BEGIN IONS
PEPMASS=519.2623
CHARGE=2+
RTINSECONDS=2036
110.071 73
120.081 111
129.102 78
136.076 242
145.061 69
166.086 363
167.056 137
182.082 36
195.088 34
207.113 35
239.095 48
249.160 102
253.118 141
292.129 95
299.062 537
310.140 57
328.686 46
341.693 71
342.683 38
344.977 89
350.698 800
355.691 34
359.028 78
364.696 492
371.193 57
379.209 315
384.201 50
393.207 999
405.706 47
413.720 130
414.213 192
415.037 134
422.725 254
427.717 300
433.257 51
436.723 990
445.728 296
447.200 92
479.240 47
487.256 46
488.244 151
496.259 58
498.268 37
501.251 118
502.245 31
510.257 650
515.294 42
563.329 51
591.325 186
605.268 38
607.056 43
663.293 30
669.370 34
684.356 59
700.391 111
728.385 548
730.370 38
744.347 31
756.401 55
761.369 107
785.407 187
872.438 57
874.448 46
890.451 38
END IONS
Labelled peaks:
- y1, 166.086
- y2, 253.118
- y3, 310.140
- y4, 447.200
- y6, 605.268
- y7, 761.369
- y8, 874.448
- b3, 433.257
- b5, 591.325
- b6, 728.385
- b6²⁺, 364.696
- b7, 785.407
- b7²⁺, 393.207
- b8, 872.438
- b8²⁺, 436.723
- y3-H2O, 292.129
- y7-NH3, 744.347
- b6-H2O²⁺, 355.691
- b7-H2O²⁺, 384.201
- b8-H2O²⁺, 427.717
- a2, 249.160
- a5, 563.329
- a6, 700.391
- p-H2O²⁺, 510.257
- GS internal, 145.061
- HG internal, 195.088
- Imm-H, 110.071
- Imm-F, 120.081
- Imm-Y, 136.076
Rank 1: YLRGTHGSF
Reliability: very strong, 99%
Mass error: +1.0 ppm
Share of listed intensity explained: 60%
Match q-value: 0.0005
From protein: Ficolin-2 (FCN2, Q15485)
Order not shown by the fragments: G4-T5

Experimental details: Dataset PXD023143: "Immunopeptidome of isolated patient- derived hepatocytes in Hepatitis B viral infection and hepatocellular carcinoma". Species of origin: Homo sapiens. The samples were not digested with a protease. Instrument: Orbitrap Fusion Lumos, HCD.